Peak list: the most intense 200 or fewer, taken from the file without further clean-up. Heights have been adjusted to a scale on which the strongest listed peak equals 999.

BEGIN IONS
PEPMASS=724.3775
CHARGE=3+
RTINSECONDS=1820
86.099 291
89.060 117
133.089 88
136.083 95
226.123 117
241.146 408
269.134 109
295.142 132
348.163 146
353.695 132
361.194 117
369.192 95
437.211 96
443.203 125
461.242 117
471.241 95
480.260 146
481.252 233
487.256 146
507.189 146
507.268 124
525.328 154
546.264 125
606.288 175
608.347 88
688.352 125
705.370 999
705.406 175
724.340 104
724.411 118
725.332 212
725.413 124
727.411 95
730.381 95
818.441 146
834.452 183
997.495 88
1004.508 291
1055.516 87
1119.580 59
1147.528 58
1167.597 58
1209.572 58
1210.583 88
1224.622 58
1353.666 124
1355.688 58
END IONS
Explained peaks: y4 480.26, y6 +PQ 705.37, y7 +L 818.44, y9 +GE 1004.51, b4 461.24, b7 +YPL 834.45, b8 +Y 997.50, b10 +GL 1167.60, b11 +G 1224.62, b12 +E 1353.67, y6-NH3 688.35, b5-H2O 606.29, imm(L/I) 86.10
Peptide: SPYLYPLYGLGELPQSFAR
Confidence in the match: 0.90
Modified residues: none; Error: +0.4 ppm; Intensity explained: 40%; Residues the ladder does not order: S1-L4, Y5-L7, G9-L10, P14-Q15, S16-R19

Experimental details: This one is from Schistosoma haematobium. Adult/egg ES from 72 h serum-free Basch culture, tegument by freeze/thaw/vortex, SEA by urea/SDS lysis; OFFGEL fractionation (24 fractions) or in-solution trypsin digest; C18 nanoLC, TripleTOF 5600 DDA (IDA, top 20). The sample: run type: fraction series; strain: Egyptian strain; extract: OFFGEL fraction, trypsin digest; fraction: 9. The sample was digested using trypsin. Analysis was carried out on TripleTOF 5600.